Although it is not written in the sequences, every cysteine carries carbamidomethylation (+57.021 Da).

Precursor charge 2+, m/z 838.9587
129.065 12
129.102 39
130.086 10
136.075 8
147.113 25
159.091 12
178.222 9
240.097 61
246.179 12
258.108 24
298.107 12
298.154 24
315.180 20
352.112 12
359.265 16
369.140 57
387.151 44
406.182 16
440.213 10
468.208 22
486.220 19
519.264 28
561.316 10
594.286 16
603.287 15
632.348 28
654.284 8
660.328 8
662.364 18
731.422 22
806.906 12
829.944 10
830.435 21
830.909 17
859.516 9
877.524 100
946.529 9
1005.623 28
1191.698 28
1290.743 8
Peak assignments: 877.524 y8, 240.097 b2-H2O, 369.140 b3-H2O, 387.151 b3, 129.102 y1-H2O, 519.264 PGHNI internal, 632.348 PGHNIL internal, 1191.698 y10, 1005.623 y9, 147.113 y1, 258.108 b2, 468.208 b4-H2O, 830.435 p-NH3++, 315.180 WK internal, 486.220 b4, 359.265 y3, 406.182 PGHN internal, 594.286 b10-H2O++, 603.287 b10++, 246.179 y2, 159.091 imm W, 829.944 p-H2O++, 130.086 y1-NH3, 654.284 b5-H2O
Plausible peptides: {"EQEVWKPGHNILVK": 0.99}
Mods: none
Precursor mass error: -1.0 ppm
Neutral mass: 1675.903 Da

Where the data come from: Conditions of this sample: run type: standard. Spectra were acquired by HCD fragmentation. Source: synthetic peptides.